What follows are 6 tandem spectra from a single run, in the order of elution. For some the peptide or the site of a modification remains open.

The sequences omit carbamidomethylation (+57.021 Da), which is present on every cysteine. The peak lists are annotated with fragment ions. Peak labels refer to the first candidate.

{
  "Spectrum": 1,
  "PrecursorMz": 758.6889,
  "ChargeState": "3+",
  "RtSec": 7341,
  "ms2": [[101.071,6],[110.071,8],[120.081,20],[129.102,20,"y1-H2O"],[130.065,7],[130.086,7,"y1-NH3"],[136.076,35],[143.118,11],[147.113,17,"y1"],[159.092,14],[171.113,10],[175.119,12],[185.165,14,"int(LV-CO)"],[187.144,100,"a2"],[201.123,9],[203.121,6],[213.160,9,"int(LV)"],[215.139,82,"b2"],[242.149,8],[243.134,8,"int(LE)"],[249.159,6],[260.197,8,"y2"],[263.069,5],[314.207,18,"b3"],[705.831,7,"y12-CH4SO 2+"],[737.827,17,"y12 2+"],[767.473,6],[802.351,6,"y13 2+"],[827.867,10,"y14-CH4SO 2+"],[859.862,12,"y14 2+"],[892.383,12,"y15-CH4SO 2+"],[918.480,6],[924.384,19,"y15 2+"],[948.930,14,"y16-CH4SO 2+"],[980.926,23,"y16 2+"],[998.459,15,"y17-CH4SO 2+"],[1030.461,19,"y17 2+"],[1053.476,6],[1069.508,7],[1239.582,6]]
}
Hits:
- TLVLEDEPETNELM[Oxidation]CTTLK plus a sodium ion in place of a proton (+21.982 Da), site not determined (0.40)

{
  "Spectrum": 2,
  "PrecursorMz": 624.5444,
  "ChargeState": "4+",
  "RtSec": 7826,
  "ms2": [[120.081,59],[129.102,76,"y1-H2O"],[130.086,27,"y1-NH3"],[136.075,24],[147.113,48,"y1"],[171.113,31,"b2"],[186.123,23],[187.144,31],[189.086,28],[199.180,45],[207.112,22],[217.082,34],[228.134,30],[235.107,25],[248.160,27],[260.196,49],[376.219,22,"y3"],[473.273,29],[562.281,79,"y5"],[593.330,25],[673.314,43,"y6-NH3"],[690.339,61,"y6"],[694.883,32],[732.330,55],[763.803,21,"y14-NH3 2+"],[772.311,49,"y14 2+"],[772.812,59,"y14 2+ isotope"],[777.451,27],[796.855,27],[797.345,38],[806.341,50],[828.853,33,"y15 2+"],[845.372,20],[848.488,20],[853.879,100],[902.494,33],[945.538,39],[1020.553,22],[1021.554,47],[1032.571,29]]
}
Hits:
- LGQGELAGILGATEDENVQGETQK, carrying a calcium ion in place of two protons (+37.947 Da) at an undetermined site (0.40)

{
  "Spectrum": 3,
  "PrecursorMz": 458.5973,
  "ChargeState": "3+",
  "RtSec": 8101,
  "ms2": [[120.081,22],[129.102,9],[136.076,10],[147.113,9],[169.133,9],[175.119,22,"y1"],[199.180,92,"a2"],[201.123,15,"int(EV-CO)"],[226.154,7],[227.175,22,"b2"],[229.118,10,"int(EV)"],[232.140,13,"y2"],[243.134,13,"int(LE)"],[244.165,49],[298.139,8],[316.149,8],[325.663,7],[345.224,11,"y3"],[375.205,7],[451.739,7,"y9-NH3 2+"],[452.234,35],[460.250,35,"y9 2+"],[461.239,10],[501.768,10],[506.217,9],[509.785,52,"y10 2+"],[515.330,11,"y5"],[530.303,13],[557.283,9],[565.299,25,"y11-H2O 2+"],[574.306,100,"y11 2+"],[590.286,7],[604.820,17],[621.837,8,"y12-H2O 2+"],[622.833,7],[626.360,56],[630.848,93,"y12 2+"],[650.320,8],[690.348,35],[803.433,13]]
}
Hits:
- ILEVPVGEGLLGR + a sodium ion in place of a proton (+21.982 Da) (site open) (0.90)

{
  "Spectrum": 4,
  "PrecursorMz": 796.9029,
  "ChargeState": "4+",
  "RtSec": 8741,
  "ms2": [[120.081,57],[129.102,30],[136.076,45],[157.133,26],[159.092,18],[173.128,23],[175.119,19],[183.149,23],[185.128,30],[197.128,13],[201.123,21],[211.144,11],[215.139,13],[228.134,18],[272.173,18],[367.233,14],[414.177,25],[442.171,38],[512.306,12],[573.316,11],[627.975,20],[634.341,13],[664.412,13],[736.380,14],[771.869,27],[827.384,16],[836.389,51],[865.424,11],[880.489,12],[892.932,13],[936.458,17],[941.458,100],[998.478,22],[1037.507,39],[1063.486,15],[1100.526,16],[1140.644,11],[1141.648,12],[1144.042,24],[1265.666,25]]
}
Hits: none found

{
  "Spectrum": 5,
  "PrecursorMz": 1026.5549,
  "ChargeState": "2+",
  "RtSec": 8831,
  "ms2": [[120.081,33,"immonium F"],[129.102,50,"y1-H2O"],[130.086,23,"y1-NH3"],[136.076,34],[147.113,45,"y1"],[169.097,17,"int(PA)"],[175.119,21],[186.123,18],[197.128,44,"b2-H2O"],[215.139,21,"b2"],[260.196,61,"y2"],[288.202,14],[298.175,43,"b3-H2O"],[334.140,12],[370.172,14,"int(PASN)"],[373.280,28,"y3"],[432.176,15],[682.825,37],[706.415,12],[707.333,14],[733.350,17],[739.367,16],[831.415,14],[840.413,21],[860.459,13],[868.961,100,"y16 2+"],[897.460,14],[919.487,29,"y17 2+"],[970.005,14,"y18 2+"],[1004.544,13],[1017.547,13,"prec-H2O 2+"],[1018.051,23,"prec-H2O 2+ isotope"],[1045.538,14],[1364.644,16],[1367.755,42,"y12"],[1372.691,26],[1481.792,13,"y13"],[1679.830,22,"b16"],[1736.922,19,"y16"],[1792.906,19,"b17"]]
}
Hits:
- ITTPASNPITNTIGFEILK with a sodium ion in place of a proton (+21.982 Da); the site is not settled (0.40)

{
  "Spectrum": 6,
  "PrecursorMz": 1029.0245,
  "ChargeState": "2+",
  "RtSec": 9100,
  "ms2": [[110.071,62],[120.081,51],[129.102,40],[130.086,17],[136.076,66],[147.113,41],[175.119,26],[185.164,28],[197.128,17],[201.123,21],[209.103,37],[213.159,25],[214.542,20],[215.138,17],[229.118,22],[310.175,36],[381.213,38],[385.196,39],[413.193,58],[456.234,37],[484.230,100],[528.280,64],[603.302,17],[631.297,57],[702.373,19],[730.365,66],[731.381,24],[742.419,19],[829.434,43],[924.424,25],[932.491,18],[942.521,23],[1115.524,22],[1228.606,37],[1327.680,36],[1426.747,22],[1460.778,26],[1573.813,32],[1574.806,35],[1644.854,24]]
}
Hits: no peptide assigned

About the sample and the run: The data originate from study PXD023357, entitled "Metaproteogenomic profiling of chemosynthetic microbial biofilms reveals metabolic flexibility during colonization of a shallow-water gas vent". The sample: organism: microbial mat metagenome (Epsilon- and Gammaproteobacteria); material: filamentous microbial biofilm; setting: shallow-water marine gas vent, about 3 m depth; extract: total protein, Laemmli buffer and urea, in-gel trypsin digest; method: label-free nanoLC-MS/MS, C18, Q Exactive HF, data-dependent acquisition. The digest was prepared with trypsin.